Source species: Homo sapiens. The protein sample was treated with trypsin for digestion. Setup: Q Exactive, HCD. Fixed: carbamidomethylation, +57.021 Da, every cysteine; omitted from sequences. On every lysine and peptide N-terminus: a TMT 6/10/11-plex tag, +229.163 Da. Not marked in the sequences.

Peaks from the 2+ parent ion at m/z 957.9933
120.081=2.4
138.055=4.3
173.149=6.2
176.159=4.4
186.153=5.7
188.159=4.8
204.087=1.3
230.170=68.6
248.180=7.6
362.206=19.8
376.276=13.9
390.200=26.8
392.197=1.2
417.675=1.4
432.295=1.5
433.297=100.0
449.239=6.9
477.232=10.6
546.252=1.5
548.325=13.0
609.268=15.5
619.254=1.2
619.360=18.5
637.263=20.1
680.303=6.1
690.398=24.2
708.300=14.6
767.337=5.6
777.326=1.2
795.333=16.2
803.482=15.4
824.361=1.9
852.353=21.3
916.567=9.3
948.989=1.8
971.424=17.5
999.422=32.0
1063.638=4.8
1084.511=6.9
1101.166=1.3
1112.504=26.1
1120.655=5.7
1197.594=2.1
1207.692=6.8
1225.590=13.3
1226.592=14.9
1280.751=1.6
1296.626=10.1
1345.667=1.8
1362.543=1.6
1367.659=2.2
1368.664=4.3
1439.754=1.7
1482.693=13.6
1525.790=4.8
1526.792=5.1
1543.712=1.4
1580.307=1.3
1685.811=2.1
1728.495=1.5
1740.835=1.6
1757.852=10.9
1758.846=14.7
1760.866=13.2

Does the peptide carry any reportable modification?
None to report.

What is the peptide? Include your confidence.
CSCASGFLLAADGK [confident]

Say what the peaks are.
376.28 is y_1 | 433.30 is y_2 | 548.33 is y_3 | 619.36 is y_4 | 690.40 is y_5 | 803.48 is y_6 | 916.57 is y_7 | 1063.64 is y_8 | 1120.66 is y_9 | 1207.69 is y_10 | 1525.79 is y_13 | 390.20 is b_1 | 477.23 is b_2 | 637.26 is b_3 | 708.30 is b_4 | 795.33 is b_5 | 852.35 is b_6 | 999.42 is b_7 | 1112.50 is b_8 | 1225.59 is b_9 | 1296.63 is b_10 | 1367.66 is b_11 | 1482.69 is b_12 | 619.25 is b_3-18 | 777.33 is b_5-18 | 362.21 is a_1 | 449.24 is a_2 | 609.27 is a_3 | 680.30 is a_4 | 767.34 is a_5 | 824.36 is a_6 | 971.42 is a_7 | 1084.51 is a_8 | 1197.59 is a_9 | 948.99 is parent-18(2+) | 120.08 is F immonium | 230.17 is whole tag | 1226.59 is b_9 13C | 1526.79 is y_13 13C

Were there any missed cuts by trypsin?
None were missed.

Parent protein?
Fibulin-2 (FBLN2, P98095), residues 926 to 939.

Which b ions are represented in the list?
b1, b2, b3, b4, b5, b6, b7, b8, b9, b10, b11 and b12.